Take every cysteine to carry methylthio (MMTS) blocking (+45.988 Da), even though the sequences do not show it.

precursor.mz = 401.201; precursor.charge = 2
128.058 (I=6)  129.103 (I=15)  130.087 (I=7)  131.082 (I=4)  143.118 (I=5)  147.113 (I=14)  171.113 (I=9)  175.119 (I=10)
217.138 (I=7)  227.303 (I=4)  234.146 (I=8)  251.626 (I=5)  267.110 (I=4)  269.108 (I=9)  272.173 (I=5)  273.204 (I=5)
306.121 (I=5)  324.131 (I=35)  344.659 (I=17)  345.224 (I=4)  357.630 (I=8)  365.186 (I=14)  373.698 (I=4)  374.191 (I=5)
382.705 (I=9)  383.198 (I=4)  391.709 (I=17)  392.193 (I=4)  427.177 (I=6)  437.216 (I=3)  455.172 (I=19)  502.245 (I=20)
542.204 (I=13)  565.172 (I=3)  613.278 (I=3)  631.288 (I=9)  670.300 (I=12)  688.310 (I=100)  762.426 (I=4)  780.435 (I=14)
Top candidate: IGEHMSK - confident
Modified residues: none
Elemental formula: C33H56N10O11S
Bonds covered: 6 of 6
Stretches of unproven order: none
Labelled peaks:
| m/z | ion |
|---|---|
| 129.103 | y1-H2O |
| 130.087 | y1-NH3 |
| 143.118 | a2 |
| 147.113 | y1 |
| 171.113 | b2 |
| 234.146 | y2 |
| 251.626 | y4²⁺ |
| 267.110 | int EH |
| 269.108 | int HM |
| 306.121 | int GEH-H2O |
| 324.131 | int GEH |
| 344.659 | y6²⁺ |
| 365.186 | y3 |
| 392.193 | prec-H2O²⁺ |
| 437.216 | b4 |
| 455.172 | int GEHM |
| 502.245 | y4 |
| 613.278 | y5-H2O |
| 631.288 | y5 |
| 670.300 | y6-H2O |
| 688.310 | y6 |

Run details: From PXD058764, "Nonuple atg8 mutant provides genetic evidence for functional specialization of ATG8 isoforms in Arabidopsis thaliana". The sample was prepared from Arabidopsis thaliana. Peptides were generated by digestion with trypsin. The fragmentation method was HCD, and the measurements were made on Orbitrap Exploris 480.